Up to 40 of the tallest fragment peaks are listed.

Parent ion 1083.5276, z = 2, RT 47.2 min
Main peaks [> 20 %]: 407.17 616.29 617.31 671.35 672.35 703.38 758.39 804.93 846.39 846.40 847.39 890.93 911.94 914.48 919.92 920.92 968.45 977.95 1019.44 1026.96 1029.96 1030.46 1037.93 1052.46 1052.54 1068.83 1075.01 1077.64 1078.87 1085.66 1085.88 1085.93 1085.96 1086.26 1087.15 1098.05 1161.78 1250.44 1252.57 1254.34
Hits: {"VIDPFVSGVYAGDPDQLAM[Oxidation]R": "90%"}
Formula: C96H148N24O31S; Theoretical neutral mass: 2165.0463 Da; Precursor error: -2.6 ppm; Intensity explained: 35%; Backbone bonds with an ion: 7 of 19; Residues the ladder does not order: V1-I2, P4-V6, G8-V9, A11-D13, P14-R20
Fragment annotation: {"407.17": "b4-H2O", "616.29": "y5-H2O", "671.35": "b6", "758.39": "b7", "846.40": "y7", "847.39": "y7 13C", "914.48": "b9", "919.92": "y17²⁺", "968.45": "y18-H2O²⁺", "977.95": "y18²⁺", "1077.64": "b10", "1252.57": "y11"}

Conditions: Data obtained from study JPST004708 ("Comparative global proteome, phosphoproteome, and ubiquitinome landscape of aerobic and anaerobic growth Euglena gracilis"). The material is from Euglena gracilis. Sample details: strain: NIES-48; material: cells; treatment: aerobic; medium: nitrogen-free modified Cramer-Myers medium pH 3.5; extract: K-epsilon-GG ubiquitin remnant peptide enrichment; method: timsTOF HT, 60 min gradient, DDA. Peptides were produced with trypsin as the protease. Fragment masses are of low resolution, good to about 0.5 m/z.